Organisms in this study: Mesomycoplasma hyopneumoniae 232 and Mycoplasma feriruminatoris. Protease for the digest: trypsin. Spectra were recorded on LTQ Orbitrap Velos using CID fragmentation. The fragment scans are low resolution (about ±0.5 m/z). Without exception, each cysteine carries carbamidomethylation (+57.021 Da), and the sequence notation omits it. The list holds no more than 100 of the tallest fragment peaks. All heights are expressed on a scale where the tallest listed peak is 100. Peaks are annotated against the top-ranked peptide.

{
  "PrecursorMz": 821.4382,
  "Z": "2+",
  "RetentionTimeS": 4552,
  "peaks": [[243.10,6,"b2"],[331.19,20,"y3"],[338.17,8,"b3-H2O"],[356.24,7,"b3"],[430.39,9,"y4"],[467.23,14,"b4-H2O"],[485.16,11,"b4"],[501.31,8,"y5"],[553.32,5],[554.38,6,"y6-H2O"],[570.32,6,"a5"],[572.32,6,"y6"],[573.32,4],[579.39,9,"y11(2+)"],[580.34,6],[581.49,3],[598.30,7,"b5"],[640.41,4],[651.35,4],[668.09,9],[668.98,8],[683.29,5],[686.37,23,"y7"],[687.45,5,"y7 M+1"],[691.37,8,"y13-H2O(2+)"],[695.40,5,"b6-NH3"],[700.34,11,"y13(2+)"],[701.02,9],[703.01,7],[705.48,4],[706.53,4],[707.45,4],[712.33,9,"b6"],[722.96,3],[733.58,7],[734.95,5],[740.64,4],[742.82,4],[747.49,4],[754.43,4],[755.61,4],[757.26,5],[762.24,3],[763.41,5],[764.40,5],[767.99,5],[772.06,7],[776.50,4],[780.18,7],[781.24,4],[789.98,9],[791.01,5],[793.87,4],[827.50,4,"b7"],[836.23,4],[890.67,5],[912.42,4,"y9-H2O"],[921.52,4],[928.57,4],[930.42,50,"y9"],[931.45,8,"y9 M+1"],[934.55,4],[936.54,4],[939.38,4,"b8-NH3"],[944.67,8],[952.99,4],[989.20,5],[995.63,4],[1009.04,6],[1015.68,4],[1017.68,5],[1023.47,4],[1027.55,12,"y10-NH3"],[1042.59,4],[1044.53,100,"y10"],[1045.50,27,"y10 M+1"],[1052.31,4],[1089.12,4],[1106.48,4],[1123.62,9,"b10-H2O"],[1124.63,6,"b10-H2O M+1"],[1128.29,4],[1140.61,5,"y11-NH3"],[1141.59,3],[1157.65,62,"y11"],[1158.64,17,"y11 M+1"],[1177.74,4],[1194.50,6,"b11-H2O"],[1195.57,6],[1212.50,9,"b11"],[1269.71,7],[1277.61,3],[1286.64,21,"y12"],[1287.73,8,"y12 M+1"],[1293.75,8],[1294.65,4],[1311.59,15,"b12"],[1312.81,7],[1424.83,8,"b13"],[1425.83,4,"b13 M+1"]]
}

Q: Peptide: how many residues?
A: 15 amino acid residues.

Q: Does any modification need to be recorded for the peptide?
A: None to report.

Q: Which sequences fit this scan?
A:
  ELLELNDENAAVLAK - secure

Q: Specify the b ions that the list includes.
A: b2, b3, b4, b5, b6, b7, b11, b12 and b13.

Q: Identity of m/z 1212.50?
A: The peak at m/z 1212.50 is b11: the first 11 residues (ELLELNDENAA), charge 1+.

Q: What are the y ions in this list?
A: y3, y4, y5, y6, y7, y9, y10, y11, y12 and y13.